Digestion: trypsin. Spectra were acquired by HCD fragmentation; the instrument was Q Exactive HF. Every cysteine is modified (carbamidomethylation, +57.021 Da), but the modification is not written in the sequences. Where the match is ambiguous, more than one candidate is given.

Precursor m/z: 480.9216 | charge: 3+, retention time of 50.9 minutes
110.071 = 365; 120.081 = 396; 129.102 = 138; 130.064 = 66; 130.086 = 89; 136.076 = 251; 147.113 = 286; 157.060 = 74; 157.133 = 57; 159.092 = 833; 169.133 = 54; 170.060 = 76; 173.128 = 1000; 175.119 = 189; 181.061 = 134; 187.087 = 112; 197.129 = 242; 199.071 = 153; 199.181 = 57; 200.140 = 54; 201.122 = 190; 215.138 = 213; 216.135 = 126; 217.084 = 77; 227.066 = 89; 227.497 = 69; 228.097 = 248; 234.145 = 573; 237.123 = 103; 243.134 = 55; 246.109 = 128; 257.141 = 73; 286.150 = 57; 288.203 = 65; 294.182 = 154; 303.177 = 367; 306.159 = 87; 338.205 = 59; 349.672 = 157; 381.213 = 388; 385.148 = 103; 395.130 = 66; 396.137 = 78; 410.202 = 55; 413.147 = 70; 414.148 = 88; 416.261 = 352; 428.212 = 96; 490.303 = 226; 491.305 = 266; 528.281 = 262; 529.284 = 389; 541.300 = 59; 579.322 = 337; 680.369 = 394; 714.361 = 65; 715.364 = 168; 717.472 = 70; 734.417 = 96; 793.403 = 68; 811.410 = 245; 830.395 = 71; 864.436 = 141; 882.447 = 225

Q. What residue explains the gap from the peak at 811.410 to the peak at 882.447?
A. The difference is 71.037, which corresponds to alanine (A), residue mass 71.037.

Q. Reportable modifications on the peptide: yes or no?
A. Modifications to report: none.

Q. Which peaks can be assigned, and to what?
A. {"173.128": "a2", "680.369": "y6", "303.177": "y3", "416.261": "y4", "579.322": "y5", "136.076": "imm(Y)", "228.097": "internal SSA-H2O", "811.410": "y7", "882.447": "y8", "201.122": "b2", "175.119": "y1", "864.436": "y8-H2O", "246.109": "internal SSA", "428.212": "b5-H2O", "793.403": "y7-H2O", "541.300": "b6-H2O", "286.150": "y3-NH3"}

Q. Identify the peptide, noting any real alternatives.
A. SISSALAMTYLGAR - 0.99

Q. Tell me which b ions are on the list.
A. b2.